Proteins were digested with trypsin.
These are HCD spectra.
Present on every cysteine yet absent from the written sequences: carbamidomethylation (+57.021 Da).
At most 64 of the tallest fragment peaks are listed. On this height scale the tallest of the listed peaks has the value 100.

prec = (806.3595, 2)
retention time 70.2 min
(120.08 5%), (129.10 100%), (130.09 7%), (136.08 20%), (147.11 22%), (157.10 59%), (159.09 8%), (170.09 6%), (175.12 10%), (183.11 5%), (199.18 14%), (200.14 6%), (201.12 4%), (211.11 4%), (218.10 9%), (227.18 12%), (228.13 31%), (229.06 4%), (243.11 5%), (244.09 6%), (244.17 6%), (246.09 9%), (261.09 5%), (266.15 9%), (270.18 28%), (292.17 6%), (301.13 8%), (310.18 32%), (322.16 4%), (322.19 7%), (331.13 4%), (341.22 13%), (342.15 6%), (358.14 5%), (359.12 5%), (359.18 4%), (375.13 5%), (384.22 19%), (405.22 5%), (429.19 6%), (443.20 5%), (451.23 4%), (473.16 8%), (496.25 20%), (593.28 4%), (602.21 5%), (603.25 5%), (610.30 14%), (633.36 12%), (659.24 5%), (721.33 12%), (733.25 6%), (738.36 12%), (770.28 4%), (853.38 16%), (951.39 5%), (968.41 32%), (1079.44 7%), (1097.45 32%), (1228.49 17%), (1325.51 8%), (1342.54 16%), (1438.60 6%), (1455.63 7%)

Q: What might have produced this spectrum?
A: (carb)-ILNMEDDQNWYK
Confidence: 99%
Alternative assignments: -

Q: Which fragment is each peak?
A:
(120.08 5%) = none, (129.10 100%) = a1, (130.09 7%) = y1-NH3, (136.08 20%) = Imm-Y, (147.11 22%) = y1, (157.10 59%) = b1, (159.09 8%) = Imm-W, (170.09 6%) = none, (175.12 10%) = none, (183.11 5%) = none, (199.18 14%) = none, (200.14 6%) = internal-LN-CO, (201.12 4%) = none, (211.11 4%) = none, (218.10 9%) = internal-NM-CO, (227.18 12%) = none, (228.13 31%) = internal-LN, (229.06 4%) = none, (243.11 5%) = internal-QN, (244.09 6%) = internal-DQ, (244.17 6%) = none, (246.09 9%) = internal-NM, (261.09 5%) = internal-ME, (266.15 9%) = none, (270.18 28%) = b2, (292.17 6%) = y2-H2O, (301.13 8%) = internal-NW, (310.18 32%) = y2, (322.16 4%) = none, (322.19 7%) = none, (331.13 4%) = none, (341.22 13%) = none, (342.15 6%) = none, (358.14 5%) = internal-DQN, (359.12 5%) = internal-DDQ, (359.18 4%) = internal-LNM, (375.13 5%) = internal-NME, (384.22 19%) = b3, (405.22 5%) = none, (429.19 6%) = internal-QNW, (443.20 5%) = none, (451.23 4%) = none, (473.16 8%) = internal-DDQN, (496.25 20%) = y3, (593.28 4%) = y4-NH3, (602.21 5%) = none, (603.25 5%) = none, (610.30 14%) = y4, (633.36 12%) = none, (659.24 5%) = none, (721.33 12%) = y5-NH3, (733.25 6%) = none, (738.36 12%) = y5, (770.28 4%) = none, (853.38 16%) = y6, (951.39 5%) = y7-NH3, (968.41 32%) = y7, (1079.44 7%) = y8-H2O, (1097.45 32%) = y8, (1228.49 17%) = y9, (1325.51 8%) = y10-NH3, (1342.54 16%) = y10, (1438.60 6%) = y11-NH3, (1455.63 7%) = y11

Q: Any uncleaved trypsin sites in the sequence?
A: None present.

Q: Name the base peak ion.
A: Identity of m/z 129.10: a1 - the first residue (I), charge 1+, minus CO.

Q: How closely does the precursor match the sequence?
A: With a calculated m/z of 806.3590, the error comes to +0.6 ppm.